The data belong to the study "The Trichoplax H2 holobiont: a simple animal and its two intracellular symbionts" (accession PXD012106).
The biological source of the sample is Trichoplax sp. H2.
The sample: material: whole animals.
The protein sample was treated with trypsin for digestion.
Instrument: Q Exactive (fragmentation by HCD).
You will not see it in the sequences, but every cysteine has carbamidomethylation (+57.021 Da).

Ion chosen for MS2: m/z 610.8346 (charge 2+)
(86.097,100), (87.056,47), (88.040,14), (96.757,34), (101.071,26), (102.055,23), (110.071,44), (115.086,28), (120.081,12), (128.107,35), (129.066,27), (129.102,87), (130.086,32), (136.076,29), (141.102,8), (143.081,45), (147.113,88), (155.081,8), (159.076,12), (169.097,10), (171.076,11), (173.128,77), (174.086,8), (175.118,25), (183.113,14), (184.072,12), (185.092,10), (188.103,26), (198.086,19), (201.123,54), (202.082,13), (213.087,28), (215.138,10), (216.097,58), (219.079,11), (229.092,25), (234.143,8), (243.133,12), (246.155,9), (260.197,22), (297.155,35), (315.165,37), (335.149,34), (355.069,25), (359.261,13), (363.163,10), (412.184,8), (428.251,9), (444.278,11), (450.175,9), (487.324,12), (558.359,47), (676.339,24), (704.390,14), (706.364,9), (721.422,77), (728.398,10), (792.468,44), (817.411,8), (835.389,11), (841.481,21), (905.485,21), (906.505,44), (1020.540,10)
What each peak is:
- 86.097: L/I immonium
- 87.056: N immonium
- 101.071: Q immonium
- 129.102: y1-H2O
- 130.086: y1-NH3
- 136.076: Y immonium
- 147.113: y1
- 173.128: a2
- 183.113: b2-H2O
- 188.103: int TN-CO
- 198.086: int TN-H2O
- 201.123: b2
- 216.097: int TN
- 229.092: int NN
- 260.197: y2
- 297.155: b3-H2O
- 315.165: b3
- 359.261: y3
- 363.163: int YAQ
- 412.184: b4-NH3
- 487.324: y4
- 558.359: y5
- 704.390: y6-NH3
- 721.422: y6
- 792.468: y7
- 906.505: y8
- 1020.540: y9
Best candidate: VTNNAYAQVIK
Est. probability: 99%
Modified residues: none | Elemental formula: C54H89N15O17 | Calculated monoisotopic mass: 1219.6561 Da | Error: -1.2 ppm | Share of listed intensity explained: 62% | Backbone bonds with an ion: 9 of 10 | Residues whose order the peaks leave open: V1-T2